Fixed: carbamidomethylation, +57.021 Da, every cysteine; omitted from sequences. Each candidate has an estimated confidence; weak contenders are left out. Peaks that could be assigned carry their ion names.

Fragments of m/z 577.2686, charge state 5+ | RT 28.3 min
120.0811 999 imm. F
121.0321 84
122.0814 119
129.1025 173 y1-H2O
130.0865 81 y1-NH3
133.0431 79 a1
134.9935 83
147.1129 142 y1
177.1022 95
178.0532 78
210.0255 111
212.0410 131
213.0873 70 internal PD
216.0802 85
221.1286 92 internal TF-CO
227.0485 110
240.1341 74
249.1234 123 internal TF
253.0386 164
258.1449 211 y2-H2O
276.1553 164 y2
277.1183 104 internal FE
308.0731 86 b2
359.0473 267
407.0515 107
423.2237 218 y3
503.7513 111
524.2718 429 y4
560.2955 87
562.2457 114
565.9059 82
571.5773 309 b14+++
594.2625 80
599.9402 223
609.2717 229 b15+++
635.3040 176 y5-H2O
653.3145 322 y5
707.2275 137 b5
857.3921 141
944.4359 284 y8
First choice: CM(ox)FDHPDAEKTLNHLISGFETFEK
Conf.: 0.90
Modified residues: oxidation on M2; Calculated monoisotopic mass: 2881.3051 Da; Bond coverage: 10 of 23; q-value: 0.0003; Source protein: Endoribonuclease Dicer (Dicer1, Q8R418); Organism: Mus musculus; Precursor neutral mass: 2881.307 Da; Residues the ladder does not order: C1-M2, F3-H5, P6-H14, S17-F19

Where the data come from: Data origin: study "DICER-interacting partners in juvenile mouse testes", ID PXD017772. In terms of species, the sample is from Mus musculus. Experimental condition: material: testis lysate; time: 17-18 days postpartum; treatment: anti-DICER immunoprecipitation; extract: immunoprecipitate, on-bead trypsin digest. Proteolysis: trypsin. Fragmentation: HCD; instrument: Q Exactive HF-X.